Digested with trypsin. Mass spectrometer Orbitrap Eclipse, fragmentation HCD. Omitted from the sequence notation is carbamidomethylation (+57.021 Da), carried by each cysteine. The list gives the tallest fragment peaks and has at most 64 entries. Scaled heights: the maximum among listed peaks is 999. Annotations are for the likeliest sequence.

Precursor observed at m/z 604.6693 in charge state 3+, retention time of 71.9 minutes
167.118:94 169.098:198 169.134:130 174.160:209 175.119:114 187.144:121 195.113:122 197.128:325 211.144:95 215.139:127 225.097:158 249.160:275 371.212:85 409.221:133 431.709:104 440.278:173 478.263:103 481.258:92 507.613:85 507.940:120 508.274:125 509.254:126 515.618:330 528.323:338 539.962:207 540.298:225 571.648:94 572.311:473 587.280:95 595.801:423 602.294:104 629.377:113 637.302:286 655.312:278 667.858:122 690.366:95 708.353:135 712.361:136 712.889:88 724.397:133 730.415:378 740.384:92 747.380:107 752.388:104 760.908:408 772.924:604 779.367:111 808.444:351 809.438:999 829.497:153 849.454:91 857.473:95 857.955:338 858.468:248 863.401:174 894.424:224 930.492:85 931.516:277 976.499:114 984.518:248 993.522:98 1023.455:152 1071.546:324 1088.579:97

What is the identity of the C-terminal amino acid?
Lysine [K].

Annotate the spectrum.
y4 (528.323), y5 (629.377), y6 (730.415), y7 (829.497), y11++ (667.858), y12++ (724.397), y13++ (772.924), y13+++ (515.618), y14++ (808.444), y15+++ (571.648), b2 (197.128), a2 (169.134), internal-PAPLE (508.274)

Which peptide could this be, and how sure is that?
1) VPAPLETFQVTTPQRK, 99%